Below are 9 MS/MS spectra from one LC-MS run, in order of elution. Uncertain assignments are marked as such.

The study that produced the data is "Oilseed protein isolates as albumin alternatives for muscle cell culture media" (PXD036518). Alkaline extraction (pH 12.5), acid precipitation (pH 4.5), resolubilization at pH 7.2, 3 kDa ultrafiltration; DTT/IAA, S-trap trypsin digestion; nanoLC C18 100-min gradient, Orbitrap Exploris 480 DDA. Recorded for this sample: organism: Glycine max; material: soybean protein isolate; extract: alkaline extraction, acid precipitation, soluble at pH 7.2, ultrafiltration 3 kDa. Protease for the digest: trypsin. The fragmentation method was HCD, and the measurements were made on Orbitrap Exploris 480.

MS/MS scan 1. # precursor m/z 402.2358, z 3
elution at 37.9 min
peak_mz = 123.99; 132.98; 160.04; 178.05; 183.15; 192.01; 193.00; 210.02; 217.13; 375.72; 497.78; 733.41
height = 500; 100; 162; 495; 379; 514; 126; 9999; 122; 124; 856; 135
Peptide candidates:
- PIPFPRPQPR, tentative, 60%
Fragment ions:
ion	m/z
a2	183.15
y6^2	375.72
y8^2	497.78
y6-NH3	733.41

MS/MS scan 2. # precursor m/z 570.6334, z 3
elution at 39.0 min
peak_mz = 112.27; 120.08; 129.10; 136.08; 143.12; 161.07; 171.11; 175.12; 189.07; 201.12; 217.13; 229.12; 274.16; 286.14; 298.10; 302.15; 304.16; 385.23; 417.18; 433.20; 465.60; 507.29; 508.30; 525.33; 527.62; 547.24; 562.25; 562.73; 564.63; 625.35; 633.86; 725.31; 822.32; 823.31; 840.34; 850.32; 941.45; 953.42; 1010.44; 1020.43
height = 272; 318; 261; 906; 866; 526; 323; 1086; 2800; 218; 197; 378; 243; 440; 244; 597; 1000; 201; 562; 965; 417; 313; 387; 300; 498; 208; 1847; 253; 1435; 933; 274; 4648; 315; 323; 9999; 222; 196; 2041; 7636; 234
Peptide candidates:
- EGEQPRPFPFPRPR, good, 90%
Modifications: none
Error: -0.8 ppm
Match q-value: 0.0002
Fragment ions:
ion	m/z
imm F	120.08
y1	175.12
b3-H2O	298.10
y6^2	385.23
y11^3	465.60
y8^2	507.29
y4-NH3	508.30
y4	525.33
y13^3	527.62
precursor-H2O^3	564.63
y10-NH3^2	625.35
y10^2	633.86
b8	941.45

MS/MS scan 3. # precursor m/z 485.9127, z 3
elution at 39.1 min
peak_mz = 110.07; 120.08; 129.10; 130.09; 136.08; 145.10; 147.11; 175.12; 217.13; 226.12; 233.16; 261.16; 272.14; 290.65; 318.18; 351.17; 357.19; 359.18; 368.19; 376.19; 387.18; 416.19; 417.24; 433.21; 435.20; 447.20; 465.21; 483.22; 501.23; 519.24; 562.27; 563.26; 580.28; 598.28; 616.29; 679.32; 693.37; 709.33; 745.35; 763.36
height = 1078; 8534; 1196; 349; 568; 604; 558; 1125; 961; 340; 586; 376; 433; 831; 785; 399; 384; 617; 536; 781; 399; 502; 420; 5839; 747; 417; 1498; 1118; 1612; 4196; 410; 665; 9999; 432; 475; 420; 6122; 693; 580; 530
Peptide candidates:
- NK[Hex]NPFLFGSNR, tentative, 40%
Fragment ions:
ion	m/z
imm F	120.08
y1	175.12
int(FL-CO)	233.16
int(FL)	261.16
y2-NH3	272.14
y5^2	290.65
y3	376.19
b2-H2O	387.18
y4-NH3	416.19
y4	433.21
b3-H2O	501.23
b3	519.24
y5-NH3	563.26
y5	580.28
b4-H2O	598.28
b4	616.29
y6	693.37
b5-H2O	745.35
b5	763.36

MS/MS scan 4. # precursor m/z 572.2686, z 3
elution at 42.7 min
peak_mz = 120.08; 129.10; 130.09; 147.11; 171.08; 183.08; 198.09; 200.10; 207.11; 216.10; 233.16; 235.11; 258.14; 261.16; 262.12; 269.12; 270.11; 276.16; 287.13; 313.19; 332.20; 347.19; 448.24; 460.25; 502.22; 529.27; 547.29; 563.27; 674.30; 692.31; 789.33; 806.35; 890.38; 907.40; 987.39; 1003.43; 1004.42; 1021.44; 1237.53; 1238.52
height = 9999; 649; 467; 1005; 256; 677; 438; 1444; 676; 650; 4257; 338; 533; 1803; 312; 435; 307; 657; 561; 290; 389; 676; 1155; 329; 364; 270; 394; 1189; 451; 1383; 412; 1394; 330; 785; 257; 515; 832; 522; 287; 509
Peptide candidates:
- FLAQSFNTNEDTAEK, firm, 99%
Modifications: none
Error: -0.4 ppm
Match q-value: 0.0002
Fragment ions:
ion	m/z
imm F	120.08
y1-H2O	129.10
y1-NH3	130.09
y1	147.11
int(QS-H2O)	198.09
int(AQ)	200.10
int(SF-CO)	207.11
int(QS)	216.10
a2	233.16
int(SF)	235.11
y2-H2O	258.14
b2	261.16
int(FN)	262.12
int(AQS-H2O)	269.12
y2	276.16
int(AQS)	287.13
int(LAQ)	313.19
b3	332.20
y3	347.19
y4	448.24
b4	460.25
y9-H2O^2	502.22
b5-H2O	529.27
b5	547.29
y5	563.27
y6-H2O	674.30
y6	692.31
y7-NH3	789.33
y7	806.35
y8-NH3	890.38
y8	907.40
y9-H2O	1003.43
y9-NH3	1004.42
y9	1021.44
y11-H2O	1237.53
y11-NH3	1238.52

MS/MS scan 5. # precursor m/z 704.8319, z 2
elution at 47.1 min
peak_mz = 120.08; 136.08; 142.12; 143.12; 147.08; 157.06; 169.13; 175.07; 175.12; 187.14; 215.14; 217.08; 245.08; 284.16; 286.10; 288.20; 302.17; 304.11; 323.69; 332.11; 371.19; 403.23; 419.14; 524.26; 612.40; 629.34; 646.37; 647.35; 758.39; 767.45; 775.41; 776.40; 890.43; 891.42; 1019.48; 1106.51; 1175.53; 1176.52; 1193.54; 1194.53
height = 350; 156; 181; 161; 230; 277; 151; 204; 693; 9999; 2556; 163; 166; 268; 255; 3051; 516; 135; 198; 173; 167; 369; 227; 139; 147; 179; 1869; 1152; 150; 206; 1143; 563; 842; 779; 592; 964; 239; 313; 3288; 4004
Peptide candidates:
- TISSEDEPFNLR isolated at M+1, good, 90%
Modifications: none
Fragment ions:
ion	m/z
imm F	120.08
int(SS-CO)	147.08
int(SS-H2O)	157.06
int(SS)	175.07
y1	175.12
a2	187.14
b2	215.14
int(SE)	217.08
int(ED)	245.08
b3-H2O	284.16
int(SSE-H2O)	286.10
y2	288.20
b3	302.17
int(SSE)	304.11
int(SED)	332.11
b4-H2O	371.19
int(SSED)	419.14
y5-NH3	629.34
y5	646.37
y6-NH3	758.39
y6	775.41
y7	890.43
y8	1019.48
y9	1106.51
y10-H2O	1175.53
y10-NH3	1176.52
y10	1193.54
y10 13C	1194.53

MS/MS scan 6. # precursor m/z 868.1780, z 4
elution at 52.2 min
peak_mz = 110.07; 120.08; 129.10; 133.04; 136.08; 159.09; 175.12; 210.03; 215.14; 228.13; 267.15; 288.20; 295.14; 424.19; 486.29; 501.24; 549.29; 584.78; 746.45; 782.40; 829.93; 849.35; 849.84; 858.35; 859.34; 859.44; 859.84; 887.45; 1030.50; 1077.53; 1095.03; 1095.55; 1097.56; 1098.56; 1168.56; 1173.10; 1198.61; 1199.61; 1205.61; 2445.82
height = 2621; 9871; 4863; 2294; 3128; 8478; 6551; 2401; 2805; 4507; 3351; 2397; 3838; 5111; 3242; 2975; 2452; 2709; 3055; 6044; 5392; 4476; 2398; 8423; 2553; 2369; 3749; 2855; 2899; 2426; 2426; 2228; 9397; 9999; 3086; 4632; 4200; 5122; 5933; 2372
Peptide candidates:
- PDNRIESEGGLIETWNPNNKPFQC[Carbamidomethyl]AGVALSR, tentative, 60%
Fragment ions:
ion	m/z
imm F	120.08
imm C(cam)	133.04
imm W	159.09
y1	175.12
int(GGL)	228.13
b11^2	584.78
y15^2	829.93
y18^2	1030.50
y19^2	1095.03
b11	1168.56
y21-NH3^2	1199.61
y11	1205.61

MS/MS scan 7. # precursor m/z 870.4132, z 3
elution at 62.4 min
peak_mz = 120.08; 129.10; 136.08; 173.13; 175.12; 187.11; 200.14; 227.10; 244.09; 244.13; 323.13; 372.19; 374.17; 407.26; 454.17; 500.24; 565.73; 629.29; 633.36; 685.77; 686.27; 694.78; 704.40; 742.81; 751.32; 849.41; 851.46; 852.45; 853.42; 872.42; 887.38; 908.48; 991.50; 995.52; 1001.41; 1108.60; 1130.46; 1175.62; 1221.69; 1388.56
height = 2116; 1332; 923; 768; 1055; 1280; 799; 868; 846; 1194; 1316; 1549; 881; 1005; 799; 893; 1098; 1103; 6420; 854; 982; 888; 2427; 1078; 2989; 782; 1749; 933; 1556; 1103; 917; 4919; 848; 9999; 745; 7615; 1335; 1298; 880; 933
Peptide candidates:
- GK[Carboxymethyl]QQEEENEGSNILSGFAPEFLK, fair, 75%
Fragment ions:
ion	m/z
imm F	120.08
y1-H2O	129.10
b2-NH3	227.10
int(EN)	244.09
b2	244.13
b3	372.19
int(PEF)	374.17
y3	407.26
b4	500.24
b9^2	565.73
b5	629.29
y5	633.36
b12-H2O^2	685.77
b12-H2O^2 13C	686.27
b12^2	694.78
y6	704.40
b13-NH3^2	742.81
b13^2	751.32
y7	851.46
y16-NH3^2	853.42
b7	887.38
y8	908.48
y9	995.52
b8	1001.41
y10	1108.60
b9	1130.46
y11	1221.69
b12	1388.56

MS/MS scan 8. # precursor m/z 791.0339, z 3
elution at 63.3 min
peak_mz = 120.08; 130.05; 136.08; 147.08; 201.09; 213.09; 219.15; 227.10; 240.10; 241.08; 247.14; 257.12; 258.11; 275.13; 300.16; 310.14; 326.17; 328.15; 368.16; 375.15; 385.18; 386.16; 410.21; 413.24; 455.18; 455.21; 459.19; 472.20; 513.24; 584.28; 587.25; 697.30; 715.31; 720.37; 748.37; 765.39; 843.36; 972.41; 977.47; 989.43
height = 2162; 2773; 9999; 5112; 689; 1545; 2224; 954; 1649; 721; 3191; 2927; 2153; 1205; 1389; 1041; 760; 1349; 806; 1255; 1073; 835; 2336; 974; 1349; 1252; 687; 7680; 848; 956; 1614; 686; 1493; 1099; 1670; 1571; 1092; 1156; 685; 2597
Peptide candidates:
- VFYLAGNPDIEYPETMQQQQ, good, 90%
Modifications: none
Error: -1.7 ppm
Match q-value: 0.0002
Organism: Glycine max
Fragment ions:
ion	m/z
imm F	120.08
y1-NH3	130.05
imm Y	136.08
y1	147.08
int(PD)	213.09
a2	219.15
int(PE)	227.10
b2	247.14
y2-H2O	257.12
y2-NH3	258.11
y2	275.13
int(PET-H2O)	310.14
int(PDI)	326.17
int(PET)	328.15
y3-H2O	385.18
y3-NH3	386.16
b3	410.21
int(PDIE)	455.21
int(PETM)	459.19
y4-H2O	513.24
int(PETMQ)	587.25
int(PETMQQ)	715.31
b7-NH3	748.37
b7	765.39
y8-NH3	972.41
b9	977.47
y8	989.43

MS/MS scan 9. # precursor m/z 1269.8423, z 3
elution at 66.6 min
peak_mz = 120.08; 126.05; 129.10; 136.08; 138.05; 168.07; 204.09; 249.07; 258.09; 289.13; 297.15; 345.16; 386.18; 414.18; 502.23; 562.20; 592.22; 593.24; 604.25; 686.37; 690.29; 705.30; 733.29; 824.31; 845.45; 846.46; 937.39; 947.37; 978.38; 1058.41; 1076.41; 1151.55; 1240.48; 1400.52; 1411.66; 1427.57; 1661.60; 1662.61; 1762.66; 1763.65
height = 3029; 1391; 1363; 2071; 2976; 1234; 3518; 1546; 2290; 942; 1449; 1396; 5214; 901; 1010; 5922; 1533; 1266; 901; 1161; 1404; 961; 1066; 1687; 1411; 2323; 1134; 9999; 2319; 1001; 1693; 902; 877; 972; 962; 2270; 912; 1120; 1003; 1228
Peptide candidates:
- SC[Carbamidomethyl]IC[Carbamidomethyl]ALSYPAQC[Carbamidomethyl]FC[Carbamidomethyl]VDITDFC[Carbamidomethyl]YEPC[Carbamidomethyl]KPSEDD, good, 90%
Modifications: carbamidomethylation on C2, carbamidomethylation on C4, carbamidomethylation on C12, carbamidomethylation on C14, carbamidomethylation on C21 and carbamidomethylation on C25
Error: +1.0 ppm
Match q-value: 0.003
Fragment ions:
ion	m/z
imm F	120.08
imm Y	136.08
y2	249.07
int(PC[Carbamidomethyl])	258.09
int(C[Carbamidomethyl]K)	289.13
int(PAQ)	297.15
int(IC[Carbamidomethyl]A)	345.16
int(PC[Carbamidomethyl]K)	386.18
y5	562.20
b5	592.22
int(PAQC[Carbamidomethyl]F)	604.25
y6	690.29
b6	705.30
b8-H2O	937.39
y8	947.37
y9-H2O	1058.41
y9	1076.41
y13	1661.60
y13 13C	1662.61
y14	1762.66
y14 13C	1763.65